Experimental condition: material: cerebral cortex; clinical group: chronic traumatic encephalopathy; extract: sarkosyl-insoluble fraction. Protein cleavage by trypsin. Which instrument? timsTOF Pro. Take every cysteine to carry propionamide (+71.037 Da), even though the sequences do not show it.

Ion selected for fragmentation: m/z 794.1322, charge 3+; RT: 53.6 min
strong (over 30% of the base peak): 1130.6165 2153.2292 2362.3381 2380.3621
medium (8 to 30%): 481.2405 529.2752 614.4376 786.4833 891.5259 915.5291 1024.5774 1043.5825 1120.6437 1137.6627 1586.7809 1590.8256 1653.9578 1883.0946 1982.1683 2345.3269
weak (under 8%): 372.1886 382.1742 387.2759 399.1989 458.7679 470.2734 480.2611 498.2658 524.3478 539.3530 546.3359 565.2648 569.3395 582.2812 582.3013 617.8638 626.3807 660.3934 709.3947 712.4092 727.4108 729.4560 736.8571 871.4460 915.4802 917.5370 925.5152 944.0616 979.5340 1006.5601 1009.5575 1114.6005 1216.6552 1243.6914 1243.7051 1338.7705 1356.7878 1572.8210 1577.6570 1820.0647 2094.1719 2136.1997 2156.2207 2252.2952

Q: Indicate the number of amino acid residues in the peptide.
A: Its length is 22 residues.

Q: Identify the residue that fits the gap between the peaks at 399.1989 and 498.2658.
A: They sit 99.0669 apart, and that matches valine (V) (residue mass 99.0684).

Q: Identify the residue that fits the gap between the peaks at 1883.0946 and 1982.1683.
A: The spacing of 99.0737 matches valine (V), whose residue mass is 99.0684.

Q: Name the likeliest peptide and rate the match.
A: QVGNVTKPTVIISQEGDKVVIR (prob. 0.99)

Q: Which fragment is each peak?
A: 2380.3621: parent, 2153.2292: y20, 1130.6165: y10, 1653.9578: y15, 786.4833: y7, 1883.0946: y17, 1024.5774: b10, 1043.5825: y9, 614.4376: y5, 891.5259: y16^2, 1120.6437: b11-17, 915.5291: y8, 1137.6627: b11, 481.2405: b5-17, 1982.1683: y18, 1243.7051: y11, 2252.2952: y21, 1006.5601: b10-18, 709.3947: b7-18, 729.4560: y6, 1356.7878: y12, 727.4108: b7, 569.3395: b11^2, 498.2658: b5, 2136.1997: y20-17, 387.2759: y3, 470.2734: a5, 399.1989: b4, 480.2611: b5-18, 1338.7705: y12-18, 382.1742: b4-17, 524.3478: internal PTVII, 582.2812: b6-17, 372.1886: internal GNVT, 925.5152: b9, 660.3934: b13-18^2